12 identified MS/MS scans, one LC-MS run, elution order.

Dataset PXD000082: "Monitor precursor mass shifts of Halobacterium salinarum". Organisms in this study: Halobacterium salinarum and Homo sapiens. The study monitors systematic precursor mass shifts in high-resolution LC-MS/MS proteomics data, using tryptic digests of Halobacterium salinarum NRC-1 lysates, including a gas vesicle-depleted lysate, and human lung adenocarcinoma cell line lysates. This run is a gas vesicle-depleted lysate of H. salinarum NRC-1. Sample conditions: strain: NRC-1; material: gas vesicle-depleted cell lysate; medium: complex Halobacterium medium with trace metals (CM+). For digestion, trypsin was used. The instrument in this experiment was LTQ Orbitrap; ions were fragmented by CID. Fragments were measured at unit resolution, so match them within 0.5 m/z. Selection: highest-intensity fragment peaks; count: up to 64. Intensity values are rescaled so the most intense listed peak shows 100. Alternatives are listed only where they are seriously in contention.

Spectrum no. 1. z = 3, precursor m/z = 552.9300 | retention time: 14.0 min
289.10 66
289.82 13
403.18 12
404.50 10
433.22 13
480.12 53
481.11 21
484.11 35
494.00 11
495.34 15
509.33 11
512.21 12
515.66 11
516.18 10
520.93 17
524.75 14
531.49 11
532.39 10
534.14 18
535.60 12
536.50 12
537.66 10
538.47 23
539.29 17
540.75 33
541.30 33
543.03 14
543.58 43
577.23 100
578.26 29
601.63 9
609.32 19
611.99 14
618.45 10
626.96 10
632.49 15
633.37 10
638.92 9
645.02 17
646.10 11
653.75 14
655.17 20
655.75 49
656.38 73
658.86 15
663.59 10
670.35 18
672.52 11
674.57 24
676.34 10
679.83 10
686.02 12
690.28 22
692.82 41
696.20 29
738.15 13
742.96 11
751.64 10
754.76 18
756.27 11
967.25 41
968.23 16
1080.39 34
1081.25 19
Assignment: HQDLDENDLPPAHR
Certainty: 99%
Protein's organism: Halobacterium salinarum
Stretches of unproven order: H1-Q2, L4-D5, P11-R14
Peak annotations:
m/z 289.10: y5++
m/z 403.18: y7++
m/z 480.12: y4
m/z 481.11: y4 M+1
m/z 484.11: b8++
m/z 524.75: y9++
m/z 540.75: b9++
m/z 577.23: y5
m/z 578.26: y5 M+1
m/z 638.92: y11++
m/z 690.28: y6
m/z 696.20: y12++
m/z 738.15: b6
m/z 967.25: b8
m/z 968.23: b8 M+1
m/z 1080.39: b9
m/z 1081.25: b9 M+1

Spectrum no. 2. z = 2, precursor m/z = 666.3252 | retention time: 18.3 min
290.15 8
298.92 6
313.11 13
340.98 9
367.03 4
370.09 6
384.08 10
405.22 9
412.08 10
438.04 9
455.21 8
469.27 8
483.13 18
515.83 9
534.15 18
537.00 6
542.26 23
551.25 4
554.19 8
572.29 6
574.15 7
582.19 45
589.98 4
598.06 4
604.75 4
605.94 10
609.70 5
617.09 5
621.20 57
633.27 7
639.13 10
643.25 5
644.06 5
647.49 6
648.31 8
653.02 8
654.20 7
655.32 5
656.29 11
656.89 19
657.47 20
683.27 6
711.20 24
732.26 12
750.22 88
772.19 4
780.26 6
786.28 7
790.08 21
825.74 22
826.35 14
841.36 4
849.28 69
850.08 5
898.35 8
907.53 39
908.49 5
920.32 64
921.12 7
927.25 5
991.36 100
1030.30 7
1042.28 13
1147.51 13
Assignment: IAGVAAVESEDDR
Certainty: 99%
Protein's organism: Halobacterium salinarum
Stretches of unproven order: G3-V4, D12-R13
Peak annotations:
m/z 290.15: y2
m/z 313.11: a4
m/z 405.22: y3
m/z 412.08: b5
m/z 455.21: a6
m/z 483.13: b6
m/z 534.15: y4
m/z 574.15: y11++
m/z 582.19: b7
m/z 609.70: y12++
m/z 621.20: y5
m/z 657.47: p-H2O++
m/z 711.20: b8
m/z 732.26: y6-H2O
m/z 750.22: y6
m/z 780.26: b9-H2O
m/z 849.28: y7
m/z 920.32: y8
m/z 921.12: y8 M+1
m/z 991.36: y9
m/z 1147.51: y11

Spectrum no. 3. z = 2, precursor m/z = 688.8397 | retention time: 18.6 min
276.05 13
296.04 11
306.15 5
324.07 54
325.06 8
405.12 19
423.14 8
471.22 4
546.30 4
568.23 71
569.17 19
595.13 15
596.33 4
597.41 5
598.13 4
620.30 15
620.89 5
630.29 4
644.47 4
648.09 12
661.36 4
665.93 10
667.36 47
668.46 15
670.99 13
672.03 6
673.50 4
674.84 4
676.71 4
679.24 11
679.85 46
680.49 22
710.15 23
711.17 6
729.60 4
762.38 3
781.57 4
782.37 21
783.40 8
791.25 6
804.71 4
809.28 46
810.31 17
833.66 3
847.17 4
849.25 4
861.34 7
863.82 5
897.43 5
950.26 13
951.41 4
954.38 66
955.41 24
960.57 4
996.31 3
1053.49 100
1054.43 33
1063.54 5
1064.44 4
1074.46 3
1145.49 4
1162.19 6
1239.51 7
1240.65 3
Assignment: HWVGDDVPPAAGR
Certainty: 99%
Protein's organism: Halobacterium salinarum
Stretches of unproven order: P9-A10, G12-R13
Peak annotations:
m/z 296.04: a2
m/z 306.15: b2-H2O
m/z 324.07: b2
m/z 405.12: b3-H2O
m/z 423.14: b3
m/z 471.22: y5
m/z 568.23: y6
m/z 569.17: y6 M+1
m/z 595.13: b5
m/z 620.30: y12++
m/z 667.36: y7
m/z 668.46: y7 M+1
m/z 679.85: p-H2O++
m/z 710.15: b6
m/z 711.17: b6 M+1
m/z 782.37: y8
m/z 783.40: y8 M+1
m/z 791.25: b7-H2O
m/z 809.28: b7
m/z 810.31: b7 M+1
m/z 897.43: y9
m/z 954.38: y10
m/z 955.41: y10 M+1
m/z 1053.49: y11
m/z 1054.43: y11 M+1
m/z 1074.46: b10
m/z 1145.49: b11
m/z 1239.51: y12
m/z 1240.65: y12 M+1

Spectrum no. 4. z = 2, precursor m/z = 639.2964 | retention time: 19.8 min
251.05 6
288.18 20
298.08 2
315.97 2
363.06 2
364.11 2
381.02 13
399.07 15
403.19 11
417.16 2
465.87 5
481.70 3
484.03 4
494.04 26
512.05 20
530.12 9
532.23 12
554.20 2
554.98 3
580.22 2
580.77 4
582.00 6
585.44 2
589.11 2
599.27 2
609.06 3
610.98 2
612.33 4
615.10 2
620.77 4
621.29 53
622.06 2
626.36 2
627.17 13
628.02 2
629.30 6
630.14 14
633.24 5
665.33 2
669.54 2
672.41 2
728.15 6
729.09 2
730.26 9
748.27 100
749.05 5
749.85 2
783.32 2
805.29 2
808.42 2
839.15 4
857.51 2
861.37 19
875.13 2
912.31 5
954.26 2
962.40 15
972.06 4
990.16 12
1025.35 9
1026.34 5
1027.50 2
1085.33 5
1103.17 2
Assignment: EGETLDTEDLR
Certainty: 99%
Protein's organism: Halobacterium salinarum
Stretches of unproven order: E1-E3, L10-R11
Peak annotations:
m/z 288.18: y2
m/z 298.08: b3-H2O
m/z 399.07: b4-H2O
m/z 403.19: y3
m/z 481.70: y8++
m/z 512.05: b5-H2O
m/z 530.12: b5
m/z 532.23: y4
m/z 627.17: b6-H2O
m/z 628.02: b6-H2O M+1
m/z 630.14: p-H2O++
m/z 633.24: y5
m/z 728.15: b7-H2O
m/z 729.09: b7-H2O M+1
m/z 730.26: y6-H2O
m/z 748.27: y6
m/z 861.37: y7
m/z 962.40: y8
m/z 1085.33: b10-H2O

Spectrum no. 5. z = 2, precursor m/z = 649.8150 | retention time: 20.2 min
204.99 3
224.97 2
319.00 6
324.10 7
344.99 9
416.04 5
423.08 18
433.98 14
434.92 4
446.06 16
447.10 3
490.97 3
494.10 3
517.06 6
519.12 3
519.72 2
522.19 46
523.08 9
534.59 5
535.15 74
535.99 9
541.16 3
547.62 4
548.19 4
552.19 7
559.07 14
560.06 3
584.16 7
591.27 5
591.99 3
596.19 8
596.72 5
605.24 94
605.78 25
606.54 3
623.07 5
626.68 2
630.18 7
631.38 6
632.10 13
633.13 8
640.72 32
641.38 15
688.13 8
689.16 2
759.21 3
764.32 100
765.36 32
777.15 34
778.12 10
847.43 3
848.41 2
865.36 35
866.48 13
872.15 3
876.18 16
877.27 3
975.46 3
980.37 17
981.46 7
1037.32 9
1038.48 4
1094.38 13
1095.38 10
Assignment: SHVVVEITDGGDA
Certainty: 99%
Protein's organism: Halobacterium salinarum
Stretches of unproven order: S1-H2, E6-I7
Peak annotations:
m/z 204.99: y2
m/z 224.97: b2
m/z 319.00: y4
m/z 324.10: b3
m/z 416.04: y5-H2O
m/z 423.08: b4
m/z 433.98: y5
m/z 434.92: y5 M+1
m/z 494.10: a5
m/z 517.06: y6-H2O
m/z 522.19: b5
m/z 523.08: b5 M+1
m/z 535.15: y6
m/z 535.99: y6 M+1
m/z 605.24: b12++
m/z 630.18: y7-H2O
m/z 640.72: p-H2O++
m/z 759.21: y8-H2O
m/z 764.32: b7
m/z 765.36: b7 M+1
m/z 777.15: y8
m/z 778.12: y8 M+1
m/z 847.43: b8-H2O
m/z 865.36: b8
m/z 866.48: b8 M+1
m/z 876.18: y9
m/z 877.27: y9 M+1
m/z 975.46: y10
m/z 980.37: b9
m/z 981.46: b9 M+1
m/z 1037.32: b10
m/z 1038.48: b10 M+1
m/z 1094.38: b11
m/z 1095.38: b11 M+1

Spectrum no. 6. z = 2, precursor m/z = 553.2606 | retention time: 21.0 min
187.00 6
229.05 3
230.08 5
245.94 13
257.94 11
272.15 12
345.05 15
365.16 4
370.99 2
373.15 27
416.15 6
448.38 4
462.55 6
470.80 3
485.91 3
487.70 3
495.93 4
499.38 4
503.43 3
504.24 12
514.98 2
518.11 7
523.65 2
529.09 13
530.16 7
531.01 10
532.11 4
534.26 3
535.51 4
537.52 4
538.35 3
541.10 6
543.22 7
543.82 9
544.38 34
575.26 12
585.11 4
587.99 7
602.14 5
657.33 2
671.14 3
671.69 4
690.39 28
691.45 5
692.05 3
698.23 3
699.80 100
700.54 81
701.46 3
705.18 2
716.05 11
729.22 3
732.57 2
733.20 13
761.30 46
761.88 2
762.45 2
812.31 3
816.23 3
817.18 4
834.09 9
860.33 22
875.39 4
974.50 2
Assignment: MNVADAMTPR
Certainty: 99%
Protein's organism: Halobacterium salinarum
Stretches of unproven order: P9-R10
Peak annotations:
m/z 229.05: b2-NH3
m/z 245.94: b2
m/z 272.15: y2
m/z 345.05: b3
m/z 373.15: y3
m/z 416.15: b4
m/z 504.24: y4
m/z 531.01: b5
m/z 532.11: b5 M+1
m/z 544.38: p-H2O++
m/z 575.26: y5
m/z 585.11: b6-NH3
m/z 602.14: b6
m/z 690.39: y6
m/z 691.45: y6 M+1
m/z 716.05: b7-NH3
m/z 733.20: b7
m/z 761.30: y7
m/z 816.23: b8-H2O
m/z 817.18: b8-NH3
m/z 834.09: b8
m/z 860.33: y8
m/z 974.50: y9

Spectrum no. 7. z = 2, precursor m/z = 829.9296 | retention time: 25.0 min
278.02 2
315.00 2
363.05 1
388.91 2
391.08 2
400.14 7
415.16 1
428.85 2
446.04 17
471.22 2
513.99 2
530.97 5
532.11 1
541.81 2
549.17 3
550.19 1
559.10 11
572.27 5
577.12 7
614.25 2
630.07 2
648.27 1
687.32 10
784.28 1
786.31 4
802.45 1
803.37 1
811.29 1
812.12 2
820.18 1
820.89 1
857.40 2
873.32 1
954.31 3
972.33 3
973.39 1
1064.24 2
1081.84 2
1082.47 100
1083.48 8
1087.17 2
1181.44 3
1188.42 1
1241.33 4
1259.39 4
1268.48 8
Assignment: YGGISVPQAVDTAPQR
Certainty: 99%
Protein's organism: Halobacterium salinarum
Stretches of unproven order: Y1-I4, P7-Q8, P14-R16
Peak annotations:
m/z 400.14: y3
m/z 471.22: y4
m/z 549.17: a6
m/z 559.10: b6-H2O
m/z 572.27: y5
m/z 577.12: b6
m/z 687.32: y6
m/z 786.31: y7
m/z 857.40: y8
m/z 954.31: b10-H2O
m/z 972.33: b10
m/z 973.39: b10 M+1
m/z 1082.47: y10
m/z 1083.48: y10 M+1
m/z 1181.44: y11
m/z 1241.33: b13-H2O
m/z 1259.39: b13
m/z 1268.48: y12

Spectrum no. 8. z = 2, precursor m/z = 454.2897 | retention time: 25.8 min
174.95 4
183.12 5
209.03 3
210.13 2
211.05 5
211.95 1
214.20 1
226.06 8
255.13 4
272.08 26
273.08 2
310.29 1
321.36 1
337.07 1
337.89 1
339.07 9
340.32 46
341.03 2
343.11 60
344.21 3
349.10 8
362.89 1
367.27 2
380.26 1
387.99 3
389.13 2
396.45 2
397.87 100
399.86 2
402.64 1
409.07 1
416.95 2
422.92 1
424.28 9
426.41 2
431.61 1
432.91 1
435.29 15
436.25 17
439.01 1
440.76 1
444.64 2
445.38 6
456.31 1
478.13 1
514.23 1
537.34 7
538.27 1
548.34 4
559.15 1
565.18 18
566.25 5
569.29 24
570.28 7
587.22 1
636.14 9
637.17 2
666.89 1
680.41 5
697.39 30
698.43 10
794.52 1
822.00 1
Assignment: LPQLIAPR
Certainty: 99%
Stretches of unproven order: none
Peak annotations:
m/z 174.95: y1
m/z 183.12: a2
m/z 211.05: b2
m/z 255.13: y2-NH3
m/z 272.08: y2
m/z 339.07: b3
m/z 343.11: y3
m/z 349.10: y6++
m/z 397.87: y7++
m/z 424.28: a4
m/z 435.29: b4-NH3
m/z 445.38: p-H2O++
m/z 537.34: a5
m/z 548.34: b5-NH3
m/z 565.18: b5
m/z 566.25: b5 M+1
m/z 569.29: y5
m/z 570.28: y5 M+1
m/z 680.41: y6-NH3
m/z 697.39: y6
m/z 698.43: y6 M+1

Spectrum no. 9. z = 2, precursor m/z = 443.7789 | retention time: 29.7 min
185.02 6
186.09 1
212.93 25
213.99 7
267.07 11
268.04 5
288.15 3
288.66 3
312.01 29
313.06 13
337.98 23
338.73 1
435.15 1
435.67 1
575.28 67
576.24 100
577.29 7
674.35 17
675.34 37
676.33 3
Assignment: VLVPGFVR
Certainty: 90%
Protein's organism: Halobacterium salinarum
Stretches of unproven order: V1-L2, P4-R8
Peak annotations:
m/z 185.02: a2
m/z 212.93: b2
m/z 288.15: y5++
m/z 312.01: b3
m/z 337.98: y6++
m/z 575.28: y5
m/z 674.35: y6

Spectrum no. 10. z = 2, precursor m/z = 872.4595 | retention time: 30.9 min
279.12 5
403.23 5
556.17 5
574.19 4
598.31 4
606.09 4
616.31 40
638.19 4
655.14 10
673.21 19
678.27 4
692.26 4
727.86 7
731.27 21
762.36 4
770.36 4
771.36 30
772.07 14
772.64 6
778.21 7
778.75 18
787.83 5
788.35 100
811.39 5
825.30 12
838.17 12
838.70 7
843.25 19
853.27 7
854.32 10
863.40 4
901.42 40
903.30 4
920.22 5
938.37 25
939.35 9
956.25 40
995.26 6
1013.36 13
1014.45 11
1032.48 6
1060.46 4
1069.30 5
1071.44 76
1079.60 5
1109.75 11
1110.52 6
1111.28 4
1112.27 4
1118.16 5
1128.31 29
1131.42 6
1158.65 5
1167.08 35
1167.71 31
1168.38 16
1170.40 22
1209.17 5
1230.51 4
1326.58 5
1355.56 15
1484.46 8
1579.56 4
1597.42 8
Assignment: SDSVGQVGLLGDPTGTIK
Certainty: 99%
Stretches of unproven order: S1-D2, G5-Q6, P13-T14, G15-T16, I17-K18
Peak annotations:
m/z 556.17: b6-H2O
m/z 574.19: b6
m/z 598.31: y6-H2O
m/z 616.31: y6
m/z 655.14: b7-H2O
m/z 673.21: b7
m/z 678.27: y14++
m/z 727.86: y15++
m/z 731.27: y7
m/z 770.36: y8-H2O
m/z 771.36: y16++
m/z 788.35: y8
m/z 825.30: b9-H2O
m/z 843.25: b9
m/z 863.40: p-H2O++
m/z 901.42: y9
m/z 938.37: b10-H2O
m/z 956.25: b10
m/z 1013.36: b11
m/z 1014.45: y10
m/z 1071.44: y11
m/z 1128.31: b12
m/z 1170.40: y12
m/z 1326.58: b14
m/z 1355.56: y14
m/z 1484.46: b16
m/z 1579.56: b17-H2O

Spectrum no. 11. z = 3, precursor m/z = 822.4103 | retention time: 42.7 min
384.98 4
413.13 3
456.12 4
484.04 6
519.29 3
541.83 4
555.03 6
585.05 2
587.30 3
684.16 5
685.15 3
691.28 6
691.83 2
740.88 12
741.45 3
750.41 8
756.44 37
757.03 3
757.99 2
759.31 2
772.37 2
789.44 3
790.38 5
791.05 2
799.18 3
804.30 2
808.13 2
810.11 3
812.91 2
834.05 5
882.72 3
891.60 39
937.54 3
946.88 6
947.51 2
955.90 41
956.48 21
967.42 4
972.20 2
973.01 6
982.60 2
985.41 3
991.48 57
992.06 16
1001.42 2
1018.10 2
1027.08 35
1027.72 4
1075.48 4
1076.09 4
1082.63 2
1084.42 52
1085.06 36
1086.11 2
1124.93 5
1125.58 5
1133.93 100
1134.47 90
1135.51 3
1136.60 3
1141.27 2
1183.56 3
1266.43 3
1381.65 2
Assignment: VVVDAAEDSVVDALDAHGDLLADR
Certainty: 99%
Protein's organism: Halobacterium salinarum
Stretches of unproven order: V3-D4, A13-H17, G18-D19, L20-R24
Peak annotations:
m/z 413.13: b4
m/z 555.03: b6
m/z 587.30: y5
m/z 691.28: y13++
m/z 740.88: y14++ or b15-H2O++
m/z 756.44: y22+++
m/z 759.31: y7
m/z 790.38: y15++
m/z 799.18: b8
m/z 834.05: y16++
m/z 891.60: y17++
m/z 955.90: y18++
m/z 985.41: b10
m/z 991.48: y19++
m/z 1027.08: y20++
m/z 1084.42: b11 or y21++
m/z 1133.93: y22++
m/z 1183.56: y23++
m/z 1266.43: y12
m/z 1381.65: y13

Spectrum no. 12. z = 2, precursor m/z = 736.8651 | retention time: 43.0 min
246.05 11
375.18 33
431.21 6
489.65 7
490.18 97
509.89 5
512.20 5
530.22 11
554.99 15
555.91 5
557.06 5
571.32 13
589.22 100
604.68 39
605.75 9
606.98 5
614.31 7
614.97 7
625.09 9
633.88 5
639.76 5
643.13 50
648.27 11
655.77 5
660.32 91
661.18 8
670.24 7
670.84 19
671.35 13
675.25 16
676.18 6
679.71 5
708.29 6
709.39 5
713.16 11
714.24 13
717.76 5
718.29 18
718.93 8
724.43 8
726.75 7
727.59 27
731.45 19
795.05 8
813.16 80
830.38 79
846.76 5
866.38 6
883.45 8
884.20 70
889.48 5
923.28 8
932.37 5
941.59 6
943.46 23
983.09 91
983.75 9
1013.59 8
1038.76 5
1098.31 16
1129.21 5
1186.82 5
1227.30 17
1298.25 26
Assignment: DEVDALVAAVDEAR
Certainty: 99%
Protein's organism: Halobacterium salinarum
Stretches of unproven order: D1-A5, A13-R14
Peak annotations:
m/z 246.05: y2
m/z 375.18: y3
m/z 431.21: a4
m/z 490.18: y4
m/z 512.20: b5-H2O
m/z 530.22: b5
m/z 571.32: y5-H2O
m/z 589.22: y5
m/z 625.09: b6-H2O
m/z 643.13: b6
m/z 660.32: y6
m/z 661.18: y6 M+1
m/z 713.16: y7-H2O
m/z 714.24: y7-NH3 or a7
m/z 724.43: b7-H2O
m/z 727.59: p-H2O++
m/z 731.45: y7
m/z 813.16: b8
m/z 830.38: y8
m/z 866.38: b9-H2O
m/z 884.20: b9
m/z 943.46: y9
m/z 1098.31: b11
m/z 1227.30: b12